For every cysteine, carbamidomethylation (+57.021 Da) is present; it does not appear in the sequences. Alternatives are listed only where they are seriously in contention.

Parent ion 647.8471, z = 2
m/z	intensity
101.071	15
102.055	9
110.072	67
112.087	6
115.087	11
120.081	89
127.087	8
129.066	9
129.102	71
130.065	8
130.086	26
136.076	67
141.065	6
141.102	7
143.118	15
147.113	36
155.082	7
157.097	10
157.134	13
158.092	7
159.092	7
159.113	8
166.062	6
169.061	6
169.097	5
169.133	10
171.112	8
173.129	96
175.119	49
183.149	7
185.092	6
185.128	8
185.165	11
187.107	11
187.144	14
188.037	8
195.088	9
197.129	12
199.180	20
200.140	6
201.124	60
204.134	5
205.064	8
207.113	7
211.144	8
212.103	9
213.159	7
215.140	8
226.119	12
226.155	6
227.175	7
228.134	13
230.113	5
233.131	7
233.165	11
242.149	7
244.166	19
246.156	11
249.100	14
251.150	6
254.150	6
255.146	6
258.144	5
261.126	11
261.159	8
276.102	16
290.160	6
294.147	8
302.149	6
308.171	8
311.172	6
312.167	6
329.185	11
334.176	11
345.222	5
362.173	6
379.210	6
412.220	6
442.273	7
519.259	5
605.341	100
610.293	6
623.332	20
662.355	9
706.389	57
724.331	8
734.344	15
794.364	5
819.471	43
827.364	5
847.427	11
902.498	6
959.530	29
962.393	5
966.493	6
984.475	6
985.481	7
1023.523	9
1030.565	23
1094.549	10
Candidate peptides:
  SLAGM(ox)LTPYVAR | 0.99
Mods: oxidation on M5
Calculated mass: 1293.6751 Da
Intensity explained: 42%
Protein's organism: Homo sapiens
Precursor neutral mass: 1293.680 Da
Order taken from the database: S1-L2, P8-Y9
Assignments:
* 175.12 = y1
* 246.16 = y2
* 345.22 = y3
* 605.34 = y5
* 706.39 = y6
* 819.47 = y7
* 1023.52 = y9
* 201.12 = b2
* 329.19 = b4
* 158.09 = y1-17
* 959.53 = y9-64
* 1030.57 = y10-64
* 254.15 = b3-18
* 311.17 = b4-18
* 412.22 = b5-64
* 173.13 = a2
* 244.17 = a3
* 242.15 = internal-LAG
* 276.10 = internal-AGM(ox)
* 334.18 = internal-YVA
* 362.17 = internal-M(ox)LT
* 112.09 = R-17 immonium
* 136.08 = Y immonium

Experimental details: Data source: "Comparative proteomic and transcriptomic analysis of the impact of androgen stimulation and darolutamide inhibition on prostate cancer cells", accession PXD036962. The sample derives from Homo sapiens. Sample details: strain: VCaP; material: prostate cancer cell line. enzyme=trypsin. Instrument: Q Exactive Plus, HCD.